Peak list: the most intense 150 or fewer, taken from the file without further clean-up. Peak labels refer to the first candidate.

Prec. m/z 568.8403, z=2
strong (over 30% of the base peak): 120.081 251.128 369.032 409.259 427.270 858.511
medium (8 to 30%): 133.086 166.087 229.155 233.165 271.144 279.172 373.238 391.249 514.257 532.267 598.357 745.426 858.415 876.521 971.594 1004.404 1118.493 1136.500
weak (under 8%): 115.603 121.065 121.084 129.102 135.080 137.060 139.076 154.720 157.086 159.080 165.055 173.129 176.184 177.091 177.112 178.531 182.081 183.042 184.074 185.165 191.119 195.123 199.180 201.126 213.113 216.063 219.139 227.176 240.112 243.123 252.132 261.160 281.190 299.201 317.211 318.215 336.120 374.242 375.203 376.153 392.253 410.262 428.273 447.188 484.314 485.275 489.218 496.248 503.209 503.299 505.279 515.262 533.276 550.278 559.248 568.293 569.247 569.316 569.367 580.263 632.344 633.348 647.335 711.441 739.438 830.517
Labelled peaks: 166.087: y1, 279.172: y2, 876.521: y7, 261.160: b2, 375.203: b3, 503.299: b4, 632.344: b5, 745.426: b6, 858.511: b7, 971.594: b8, 374.242: y3-H2O, 233.165: a2, 830.517: a7, 484.314: int KELI, 485.275: int INKE, 120.081: F immonium, 121.084: F immonium isotope, 633.348: b5 isotope
Interpretation: FINKELILF
Assignment confidence: confident
Other possibilities: -
Formula: C57H89N11O13; Mass error: +1.7 ppm; Backbone bonds with an ion: 7 of 8

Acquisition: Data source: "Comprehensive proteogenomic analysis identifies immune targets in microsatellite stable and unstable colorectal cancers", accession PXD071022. Biological source: Homo sapiens. The sample: material: primary tumor tissue (colon); clinical group: gastrointestinal stromal tumor; extract: HLA class I peptides (W6/32 immunoprecipitation). The peptides under study were measured in the absence of a protease digestion step. Which instrument? Orbitrap Ascend.